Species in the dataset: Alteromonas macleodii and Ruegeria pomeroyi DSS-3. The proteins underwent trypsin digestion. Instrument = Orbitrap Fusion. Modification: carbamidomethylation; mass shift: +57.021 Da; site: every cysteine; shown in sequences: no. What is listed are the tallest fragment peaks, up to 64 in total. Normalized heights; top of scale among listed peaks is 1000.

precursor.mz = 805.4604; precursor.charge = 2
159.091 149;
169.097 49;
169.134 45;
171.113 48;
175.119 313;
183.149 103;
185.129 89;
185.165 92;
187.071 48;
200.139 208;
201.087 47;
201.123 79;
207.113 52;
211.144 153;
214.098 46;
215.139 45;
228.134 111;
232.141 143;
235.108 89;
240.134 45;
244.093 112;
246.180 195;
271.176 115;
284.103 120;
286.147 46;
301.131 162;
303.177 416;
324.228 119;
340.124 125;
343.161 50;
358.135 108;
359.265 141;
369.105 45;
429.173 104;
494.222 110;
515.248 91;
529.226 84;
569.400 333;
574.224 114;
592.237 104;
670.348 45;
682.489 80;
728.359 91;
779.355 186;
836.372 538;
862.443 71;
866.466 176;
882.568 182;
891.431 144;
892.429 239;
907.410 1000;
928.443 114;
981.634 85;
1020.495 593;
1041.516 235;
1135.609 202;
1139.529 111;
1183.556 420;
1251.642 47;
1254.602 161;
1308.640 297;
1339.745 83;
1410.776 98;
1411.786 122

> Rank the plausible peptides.
AKADENVAELPILVK
Assignment confidence: 0.99

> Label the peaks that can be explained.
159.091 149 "?";
169.097 49 "?";
169.134 45 "?";
171.113 48 "?";
175.119 313 "?";
183.149 103 "?";
185.129 89 "?";
185.165 92 "?";
187.071 48 "?";
200.139 208 "b2";
201.087 47 "?";
201.123 79 "?";
207.113 52 "?";
211.144 153 "?";
214.098 46 "?";
215.139 45 "?";
228.134 111 "?";
232.141 143 "?";
235.108 89 "?";
240.134 45 "?";
244.093 112 "?";
246.180 195 "y2";
271.176 115 "b3";
284.103 120 "?";
286.147 46 "?";
301.131 162 "?";
303.177 416 "?";
324.228 119 "int(LPI)";
340.124 125 "?";
343.161 50 "int(ENV)";
358.135 108 "?";
359.265 141 "y3";
369.105 45 "?";
429.173 104 "?";
494.222 110 "?";
515.248 91 "b5";
529.226 84 "?";
569.400 333 "y5";
574.224 114 "?";
592.237 104 "?";
670.348 45 "?";
682.489 80 "y6";
728.359 91 "b7";
779.355 186 "?";
836.372 538 "?";
862.443 71 "?";
866.466 176 "?";
882.568 182 "y8";
891.431 144 "?";
892.429 239 "?";
907.410 1000 "?";
928.443 114 "b9";
981.634 85 "y9";
1020.495 593 "?";
1041.516 235 "b10";
1135.609 202 "?";
1139.529 111 "?";
1183.556 420 "?";
1251.642 47 "b12";
1254.602 161 "?";
1308.640 297 "?";
1339.745 83 "y12";
1410.776 98 "y13";
1411.786 122 "y13 13C"
Likely co-fragmented peptide: GGAGDAYIAGGVEMMGR (2+, m/z 806.36): y1 175.119, y2 232.141, b5 358.135, b6 429.173, y4 494.222, b7 592.237, y7 779.355, y8 836.372, y9 907.410, y10 1020.495, y11 1183.556, y12 1254.602